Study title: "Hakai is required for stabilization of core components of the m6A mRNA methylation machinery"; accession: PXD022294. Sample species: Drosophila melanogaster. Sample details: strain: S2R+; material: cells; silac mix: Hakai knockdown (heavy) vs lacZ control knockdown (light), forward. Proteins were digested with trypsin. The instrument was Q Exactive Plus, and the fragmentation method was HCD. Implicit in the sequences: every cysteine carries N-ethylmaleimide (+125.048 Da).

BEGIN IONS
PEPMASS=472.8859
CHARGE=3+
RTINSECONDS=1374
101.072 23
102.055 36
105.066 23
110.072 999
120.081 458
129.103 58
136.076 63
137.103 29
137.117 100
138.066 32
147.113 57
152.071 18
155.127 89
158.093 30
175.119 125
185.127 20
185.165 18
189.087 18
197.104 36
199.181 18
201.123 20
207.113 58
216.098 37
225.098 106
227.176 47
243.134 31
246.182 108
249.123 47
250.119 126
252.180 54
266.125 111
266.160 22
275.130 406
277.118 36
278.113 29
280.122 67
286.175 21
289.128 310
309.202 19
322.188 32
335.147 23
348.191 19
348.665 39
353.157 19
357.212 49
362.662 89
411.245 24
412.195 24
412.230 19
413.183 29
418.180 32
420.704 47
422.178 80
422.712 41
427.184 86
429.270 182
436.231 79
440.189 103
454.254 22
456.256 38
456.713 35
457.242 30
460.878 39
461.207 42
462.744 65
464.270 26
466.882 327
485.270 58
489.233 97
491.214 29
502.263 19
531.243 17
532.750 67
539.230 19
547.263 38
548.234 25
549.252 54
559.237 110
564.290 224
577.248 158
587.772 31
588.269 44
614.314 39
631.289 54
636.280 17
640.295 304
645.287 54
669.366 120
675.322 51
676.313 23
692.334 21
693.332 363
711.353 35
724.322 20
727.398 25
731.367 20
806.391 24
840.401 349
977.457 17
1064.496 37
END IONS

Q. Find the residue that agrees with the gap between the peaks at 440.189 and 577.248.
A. The gap equals 137.059 and corresponds to histidine (H), which has a residue mass of 137.059.

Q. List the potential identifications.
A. {"HSQSHFEQNFR": "confident, 99%"}

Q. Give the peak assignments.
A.
- Imm-Q, 101.072
- Imm-E, 102.055
- Imm-H, 110.072
- Imm-F, 120.081
- y1-NH3+, 158.093
- y1+, 175.119
- a2+, 197.104
- int(SQ), 216.098
- b2+, 225.098
- int(FE-CO), 249.123
- int(FE), 277.118
- b5-H2O++, 280.122
- b5++, 289.128
- y2+, 322.188
- b3-H2O+, 335.147
- b3+, 353.157
- b6++, 362.662
- y6-NH3++, 412.195
- b7-H2O++, 418.180
- y6++, 420.704
- b4-H2O+, 422.178
- b7++, 427.184
- y3+, 436.231
- b4+, 440.189
- p-H2O+++, 466.882
- y7++, 489.233
- b8++, 491.214
- y8++, 532.750
- b9-H2O++, 539.230
- y4-NH3+, 547.263
- b9++, 548.234
- a5+, 549.252
- b5-H2O+, 559.237
- y4+, 564.290
- b5+, 577.248
- y9-H2O++, 587.772
- y9-NH3++, 588.269
- y10-H2O++, 631.289
- y10++, 640.295
- y5-H2O+, 675.322
- y5+, 693.332
- b6+, 724.322
- y6+, 840.401
- y7+, 977.457
- y8+, 1064.496

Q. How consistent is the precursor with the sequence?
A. That is an error of +2.0 ppm, since the calculated m/z is 472.8850.

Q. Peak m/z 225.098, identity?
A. m/z 225.098 = b2+; the first 2 residues (HS), charge 1+.